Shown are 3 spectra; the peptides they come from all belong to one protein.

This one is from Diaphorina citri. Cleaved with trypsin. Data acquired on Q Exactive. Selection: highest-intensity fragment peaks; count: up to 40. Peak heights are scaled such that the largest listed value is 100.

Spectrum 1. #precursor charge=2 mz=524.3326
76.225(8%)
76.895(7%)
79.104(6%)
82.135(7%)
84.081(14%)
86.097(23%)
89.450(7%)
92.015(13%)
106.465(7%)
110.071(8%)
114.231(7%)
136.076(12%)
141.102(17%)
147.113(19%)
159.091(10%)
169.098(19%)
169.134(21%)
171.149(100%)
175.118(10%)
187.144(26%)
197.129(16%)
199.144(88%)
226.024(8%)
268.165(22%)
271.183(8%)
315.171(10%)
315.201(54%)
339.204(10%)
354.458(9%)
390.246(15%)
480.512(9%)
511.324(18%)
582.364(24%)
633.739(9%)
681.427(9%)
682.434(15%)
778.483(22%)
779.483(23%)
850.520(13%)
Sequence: VVAPVAPVPAK
Match probability: 0.99
Assignments:
| m/z | ion |
|---|---|
| 171.15 | a2 |
| 199.14 | b2 |
| 315.20 | y3 |
| 582.36 | y6 |
| 778.48 | y8 |
| 268.17 | int VAP |
| 169.13 | int PV-28 |
| 169.10 | int AP |
| 147.11 | y1 |
| 511.32 | y5 |
| 141.10 | int AP-28 |
| 197.13 | int PV |
| 84.08 | imm(K-17) |
| 339.20 | int APVA |
| 681.43 | y7 |

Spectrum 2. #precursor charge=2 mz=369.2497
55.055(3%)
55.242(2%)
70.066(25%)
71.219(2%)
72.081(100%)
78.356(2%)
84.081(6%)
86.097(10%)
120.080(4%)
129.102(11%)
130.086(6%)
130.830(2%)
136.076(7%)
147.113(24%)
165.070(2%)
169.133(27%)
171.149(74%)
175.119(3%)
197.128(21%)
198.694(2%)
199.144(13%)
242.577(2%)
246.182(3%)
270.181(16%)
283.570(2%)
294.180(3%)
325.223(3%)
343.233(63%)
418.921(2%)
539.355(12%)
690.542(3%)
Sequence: VVPVPVK
Match probability: 0.90
Assignments:
| m/z | ion |
|---|---|
| 72.08 | imm(V) |
| 171.15 | a2 |
| 343.23 | y3 |
| 169.13 | int VP-28 |
| 70.07 | imm(P) |
| 147.11 | y1 |
| 197.13 | int VP |
| 270.18 | y5(2+) |
| 199.14 | b2 |
| 539.36 | y5 |
| 129.10 | y1-18 |
| 130.09 | y1-17 |
| 84.08 | imm(K-17) |
| 294.18 | int PVP |
| 246.18 | y2 |
| 325.22 | y3-18 |

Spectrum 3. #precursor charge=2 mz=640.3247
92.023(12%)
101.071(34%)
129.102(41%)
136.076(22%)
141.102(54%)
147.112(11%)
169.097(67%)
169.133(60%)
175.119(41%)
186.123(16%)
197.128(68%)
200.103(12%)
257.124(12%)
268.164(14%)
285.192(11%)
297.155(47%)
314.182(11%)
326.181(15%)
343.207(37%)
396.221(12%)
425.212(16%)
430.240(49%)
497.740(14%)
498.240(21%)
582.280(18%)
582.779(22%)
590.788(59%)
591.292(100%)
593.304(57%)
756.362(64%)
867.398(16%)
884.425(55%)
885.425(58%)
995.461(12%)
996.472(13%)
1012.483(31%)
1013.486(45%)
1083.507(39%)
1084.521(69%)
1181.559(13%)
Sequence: VPAQQYYSPAR
Match probability: 0.99
Assignments:
| m/z | ion |
|---|---|
| 197.13 | b2 |
| 169.10 | int PA |
| 756.36 | y6 |
| 169.13 | a2 |
| 590.79 | y10(2+) |
| 885.43 | y7 iso1 |
| 593.30 | y5 |
| 884.43 | y7 |
| 141.10 | int PA-28 |
| 430.24 | y4 |
| 297.16 | y5(2+) |
| 175.12 | y1 |
| 1083.51 | y9 |
| 343.21 | y3 |
| 101.07 | imm(Q) |
| 1012.48 | y8 |
| 136.08 | imm(Y) |
| 582.78 | y10-17(2+) iso1 |
| 582.28 | y10-17(2+) |
| 425.21 | int PAQQ |
| 867.40 | y7-17 |
| 326.18 | y3-17 |
| 268.16 | b3 |
| 497.74 | y8-18(2+) |
| 996.47 | y8-17 iso1 |
| 257.12 | int QQ |
| 200.10 | int AQ |
| 995.46 | y8-17 |
| 396.22 | b4 |

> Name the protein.
Cuticle protein 8-like (LOC103512186, A0A1S4EF94).

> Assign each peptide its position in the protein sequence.
VVAPVAPVPAK (129-139), VVPVPVK (140-146), VPAQQYYSPAR (147-157).

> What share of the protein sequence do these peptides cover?
Residue count: 29 covered of 259 total (11%).